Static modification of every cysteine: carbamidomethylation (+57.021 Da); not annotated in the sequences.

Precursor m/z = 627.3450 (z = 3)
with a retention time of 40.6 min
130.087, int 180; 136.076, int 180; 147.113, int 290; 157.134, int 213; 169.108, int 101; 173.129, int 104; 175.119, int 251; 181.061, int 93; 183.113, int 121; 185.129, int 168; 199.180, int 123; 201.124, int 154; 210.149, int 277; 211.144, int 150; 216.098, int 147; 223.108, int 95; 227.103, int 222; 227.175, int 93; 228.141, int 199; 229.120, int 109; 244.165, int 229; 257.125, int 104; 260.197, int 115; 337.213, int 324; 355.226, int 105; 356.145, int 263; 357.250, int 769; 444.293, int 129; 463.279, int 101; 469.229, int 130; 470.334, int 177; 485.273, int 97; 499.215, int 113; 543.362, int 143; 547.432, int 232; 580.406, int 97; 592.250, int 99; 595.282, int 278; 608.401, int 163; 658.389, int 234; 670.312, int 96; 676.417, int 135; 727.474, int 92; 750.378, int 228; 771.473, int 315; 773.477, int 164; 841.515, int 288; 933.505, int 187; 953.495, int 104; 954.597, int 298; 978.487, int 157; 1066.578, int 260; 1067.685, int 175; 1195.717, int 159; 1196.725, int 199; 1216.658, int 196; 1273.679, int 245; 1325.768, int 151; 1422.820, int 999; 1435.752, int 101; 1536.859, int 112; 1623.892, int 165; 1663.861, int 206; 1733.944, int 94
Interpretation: GAQSNPEELLNKEIPLK
Assignment confidence: secure, 99%
Modifications: none; Chemical formula: C82H138N22O28; Error: +4.3 ppm; Intensity explained: 38%; Bond coverage: 13 of 16; Stretches of unproven order: G1-Q3, K12-E13
Fragment matches:
130.087, int 180 (y1-17); 136.076, int 180 (n/a); 147.113, int 290 (y1); 157.134, int 213 (n/a); 169.108, int 101 (n/a); 173.129, int 104 (n/a); 175.119, int 251 (n/a); 181.061, int 93 (n/a); 183.113, int 121 (n/a); 185.129, int 168 (n/a); 199.180, int 123 (n/a); 201.124, int 154 (n/a); 210.149, int 277 (n/a); 211.144, int 150 (n/a); 216.098, int 147 (n/a); 223.108, int 95 (n/a); 227.103, int 222 (n/a); 227.175, int 93 (n/a); 228.141, int 199 (n/a); 229.120, int 109 (n/a); 244.165, int 229 (n/a); 257.125, int 104 (b3); 260.197, int 115 (y2); 337.213, int 324 (n/a); 355.226, int 105 (n/a); 356.145, int 263 (int. PEE); 357.250, int 769 (y3); 444.293, int 129 (n/a); 463.279, int 101 (n/a); 469.229, int 130 (int. PEEL); 470.334, int 177 (y4); 485.273, int 97 (int. LNKE); 499.215, int 113 (n/a); 543.362, int 143 (n/a); 547.432, int 232 (n/a); 580.406, int 97 (n/a); 592.250, int 99 (n/a); 595.282, int 278 (n/a); 608.401, int 163 (n/a); 658.389, int 234 (n/a); 670.312, int 96 (n/a); 676.417, int 135 (n/a); 727.474, int 92 (y6); 750.378, int 228 (n/a); 771.473, int 315 (n/a); 773.477, int 164 (n/a); 841.515, int 288 (y7); 933.505, int 187 (n/a); 953.495, int 104 (n/a); 954.597, int 298 (y8); 978.487, int 157 (n/a); 1066.578, int 260 (n/a); 1067.685, int 175 (y9); 1195.717, int 159 (n/a); 1196.725, int 199 (y10); 1216.658, int 196 (n/a); 1273.679, int 245 (n/a); 1325.768, int 151 (y11); 1422.820, int 999 (y12); 1435.752, int 101 (n/a); 1536.859, int 112 (y13); 1623.892, int 165 (y14); 1663.861, int 206 (n/a); 1733.944, int 94 (y15-18)

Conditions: The sample: organism: Physcomitrella patens. Digest: trypsin. Data acquired on Q Exactive.